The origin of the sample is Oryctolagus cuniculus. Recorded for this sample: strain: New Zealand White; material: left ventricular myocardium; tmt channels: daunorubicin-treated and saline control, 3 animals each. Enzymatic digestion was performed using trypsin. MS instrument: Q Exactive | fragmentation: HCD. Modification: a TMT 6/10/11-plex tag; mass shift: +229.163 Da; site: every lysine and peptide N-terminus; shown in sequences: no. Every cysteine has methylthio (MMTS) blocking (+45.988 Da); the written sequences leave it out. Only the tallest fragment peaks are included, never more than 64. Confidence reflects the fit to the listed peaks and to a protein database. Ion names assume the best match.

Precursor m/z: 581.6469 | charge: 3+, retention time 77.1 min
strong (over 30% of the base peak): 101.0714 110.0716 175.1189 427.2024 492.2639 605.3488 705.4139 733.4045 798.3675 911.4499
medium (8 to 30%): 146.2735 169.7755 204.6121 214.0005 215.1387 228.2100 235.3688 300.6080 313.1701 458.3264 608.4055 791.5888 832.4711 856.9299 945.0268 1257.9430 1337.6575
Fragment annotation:
y1 175.1189
y3 427.2024
y6 798.3675
y7 911.4499
b2 492.2639
b3 605.3488
b4 733.4045
b5 832.4711
a4 705.4139
Imm-Q 101.0714
Imm-H 110.0716
First choice: DFLQVLEIEHDR
Match probability: 0.99
Also possible: none found
Modifications: only the fixed ones; Mass error: -0.8 ppm; Intensity explained: 59%; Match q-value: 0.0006; Protein: Lariat debranching enzyme (DBR1, G1T8S9); Precursor neutral mass: 1741.919 Da; Order not shown by the fragments: D1-F2, E7-E9, H10-D11